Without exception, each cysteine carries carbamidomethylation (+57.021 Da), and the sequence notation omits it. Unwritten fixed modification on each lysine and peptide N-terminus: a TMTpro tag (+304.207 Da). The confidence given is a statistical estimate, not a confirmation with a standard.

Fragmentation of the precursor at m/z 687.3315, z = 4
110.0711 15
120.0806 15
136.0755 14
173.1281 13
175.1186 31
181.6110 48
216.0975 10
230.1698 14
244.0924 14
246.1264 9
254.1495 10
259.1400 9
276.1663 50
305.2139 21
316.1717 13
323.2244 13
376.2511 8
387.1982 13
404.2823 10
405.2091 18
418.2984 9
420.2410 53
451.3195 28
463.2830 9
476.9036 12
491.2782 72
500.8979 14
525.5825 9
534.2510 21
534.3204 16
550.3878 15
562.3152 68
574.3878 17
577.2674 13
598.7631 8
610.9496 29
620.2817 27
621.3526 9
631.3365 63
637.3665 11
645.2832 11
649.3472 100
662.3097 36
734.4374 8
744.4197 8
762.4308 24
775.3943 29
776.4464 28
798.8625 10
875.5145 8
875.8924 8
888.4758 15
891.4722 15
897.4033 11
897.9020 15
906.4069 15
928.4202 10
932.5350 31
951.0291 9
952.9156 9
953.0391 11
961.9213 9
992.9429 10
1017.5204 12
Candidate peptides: {"DAASLESQLQDTQELLQEETR + a calcium ion in place of two protons (+37.947 Da) (site open)": "90%"}
Protein match: Myosin-10 (MYH10, P35580); Protein positions: 1309-1329; Observed mass: 2745.297 Da
Ions assigned:
175.1186  y1
216.0975  int(SQ)
259.1400  y2-NH3
276.1663  y2
305.2139  cleaved tag
387.1982  y3-H2O
405.2091  y3
420.2410  b1
463.2830  a2
491.2782  b2
534.2510  y4
534.3204  a3
562.3152  b3
621.3526  a4
631.3365  b4-H2O
645.2832  y5-NH3
649.3472  b4
662.3097  y5
734.4374  a5
744.4197  b5-H2O
762.4308  b5
775.3943  y6
875.8924  y14-H2O²⁺
888.4758  y7
891.4722  b6
928.4202  y15²⁺
992.9429  y16²⁺
1017.5204  y8

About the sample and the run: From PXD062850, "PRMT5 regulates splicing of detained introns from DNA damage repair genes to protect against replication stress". Sample organism: Homo sapiens. The sample: material: Merkel cell carcinoma cells. Protein cleavage by trypsin. Data were collected with HCD fragmentation on Orbitrap Eclipse.